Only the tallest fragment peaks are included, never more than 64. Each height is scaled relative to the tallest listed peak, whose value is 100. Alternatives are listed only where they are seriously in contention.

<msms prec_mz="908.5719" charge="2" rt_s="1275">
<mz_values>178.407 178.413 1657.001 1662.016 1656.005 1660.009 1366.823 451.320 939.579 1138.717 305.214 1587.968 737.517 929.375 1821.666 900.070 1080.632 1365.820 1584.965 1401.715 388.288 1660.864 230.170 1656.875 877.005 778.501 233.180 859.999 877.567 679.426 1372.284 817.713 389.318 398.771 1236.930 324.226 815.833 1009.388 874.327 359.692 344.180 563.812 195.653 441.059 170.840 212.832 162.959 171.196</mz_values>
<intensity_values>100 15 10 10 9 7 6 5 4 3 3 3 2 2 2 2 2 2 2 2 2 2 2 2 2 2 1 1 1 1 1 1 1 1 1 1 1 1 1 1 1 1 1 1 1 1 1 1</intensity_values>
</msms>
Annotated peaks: 451.32 is y1, 679.43 is y3, 778.50 is y4, 877.57 is y5, 737.52 is b1, 939.58 is b3, 1365.82 is b7, 900.07 is precursor-NH3++, 305.21 is intact tag
Best candidate: [+304.2071]-K[+304.2071]SDVVLDK[+304.2071] (90%)
PTMs: a TMTpro tag on the N-terminus, a TMTpro tag on K1 and a TMTpro tag on K8
Calculated mass: 1815.1287 Da
Mass error: +0.3 ppm
Explained intensity: 10%
Bonds covered: 5 of 7
Neutral mass: 1815.129 Da

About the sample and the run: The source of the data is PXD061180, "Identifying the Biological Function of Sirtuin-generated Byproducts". Sampled organism(s): Homo sapiens. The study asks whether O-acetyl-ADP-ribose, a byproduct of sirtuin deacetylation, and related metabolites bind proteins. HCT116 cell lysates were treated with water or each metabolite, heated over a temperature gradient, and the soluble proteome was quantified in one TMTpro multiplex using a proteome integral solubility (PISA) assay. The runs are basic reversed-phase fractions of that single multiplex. Recorded for this sample: strain: HCT116; material: cell lysate; extract: soluble fraction after 48-58 °C heat gradient; multiplexed treatments: water control, O-acetyl-ADP-ribose, ADP-ribose, nicotinamide, NAD, AMP (1 mM each). Proteins were subjected to digestion with trypsin. Instrument and fragmentation method: Orbitrap Fusion Lumos, HCD.